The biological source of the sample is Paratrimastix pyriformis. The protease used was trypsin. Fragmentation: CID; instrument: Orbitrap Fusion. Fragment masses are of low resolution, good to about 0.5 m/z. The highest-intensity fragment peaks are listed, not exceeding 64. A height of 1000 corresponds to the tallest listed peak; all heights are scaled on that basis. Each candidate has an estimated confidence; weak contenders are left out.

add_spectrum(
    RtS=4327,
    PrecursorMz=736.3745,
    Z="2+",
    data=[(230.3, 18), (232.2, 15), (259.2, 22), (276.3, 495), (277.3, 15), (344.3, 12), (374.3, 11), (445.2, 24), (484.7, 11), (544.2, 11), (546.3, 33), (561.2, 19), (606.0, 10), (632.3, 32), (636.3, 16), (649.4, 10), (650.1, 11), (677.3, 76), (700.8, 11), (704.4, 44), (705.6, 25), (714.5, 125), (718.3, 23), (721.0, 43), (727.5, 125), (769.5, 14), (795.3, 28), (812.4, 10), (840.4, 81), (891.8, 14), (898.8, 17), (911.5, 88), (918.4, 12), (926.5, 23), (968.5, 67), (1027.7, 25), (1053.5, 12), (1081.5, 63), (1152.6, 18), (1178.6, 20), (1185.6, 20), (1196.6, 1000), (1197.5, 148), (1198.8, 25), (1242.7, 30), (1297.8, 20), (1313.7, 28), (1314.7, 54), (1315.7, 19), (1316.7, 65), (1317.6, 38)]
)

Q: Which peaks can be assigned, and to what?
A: 276.3 (y2), 632.3 (y6), 795.3 (y7), 926.5 (y8), 445.2 (b3), 546.3 (b4), 677.3 (b5), 840.4 (b6), 911.5 (b7), 968.5 (b8), 1081.5 (b9), 1196.6 (b10), 1178.6 (b10-H2O), 727.5 (parent-H2O²⁺), 1197.5 (b10 13C)

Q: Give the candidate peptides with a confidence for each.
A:
* (tmt)-GGTTMYAGIDTR (confidence 99%)

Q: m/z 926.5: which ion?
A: At m/z 926.5 the ion is y8, which denotes the last 8 residues (MYAGIDTR), charge 1+.

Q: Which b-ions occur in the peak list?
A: b3, b4, b5, b6, b7, b8, b9 and b10.

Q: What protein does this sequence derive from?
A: Actin 2 (PAPYR_5869, A0ABQ8UGT6), residues 388 to 399.

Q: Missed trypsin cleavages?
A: None.